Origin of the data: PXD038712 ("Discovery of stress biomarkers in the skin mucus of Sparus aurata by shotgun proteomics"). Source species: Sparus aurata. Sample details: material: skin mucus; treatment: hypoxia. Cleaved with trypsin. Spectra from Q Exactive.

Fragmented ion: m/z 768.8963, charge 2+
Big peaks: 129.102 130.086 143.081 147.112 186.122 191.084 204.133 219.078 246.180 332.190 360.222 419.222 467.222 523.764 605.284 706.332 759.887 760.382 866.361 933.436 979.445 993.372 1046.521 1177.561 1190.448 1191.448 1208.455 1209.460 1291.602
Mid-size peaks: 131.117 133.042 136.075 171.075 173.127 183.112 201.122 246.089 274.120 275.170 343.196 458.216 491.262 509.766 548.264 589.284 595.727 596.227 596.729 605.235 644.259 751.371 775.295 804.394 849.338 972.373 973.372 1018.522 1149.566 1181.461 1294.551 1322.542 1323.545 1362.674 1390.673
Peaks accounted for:
y1	147.11
b7	933.44
y1-H2O	129.10
b8	1046.52
precursor-NH3^2	760.38
b9	1177.56
y1-NH3	130.09
b10	1291.60
b7^2	467.22
y2	246.18
precursor-H2O^2	759.89
b8^2	523.76
y3	360.22
y3-NH3	343.20
a9	1149.57
a11	1362.67
b6	804.39
y4	491.26
b11	1390.67
imm Y	136.08
a8	1018.52
b7-H2O^2	458.22
b9^2	589.28
Best match: QVREYQELMNVK, highly likely; else QIREYQDLMNVK, less likely
More than one sequence is compatible with the scan.
PTMs: none; Molecular formula: C66H109N19O21S; Theoretical neutral mass: 1535.7766 Da; Precursor mass error: +0.9 ppm; Explained intensity: 40%; Bond coverage: 6 of 11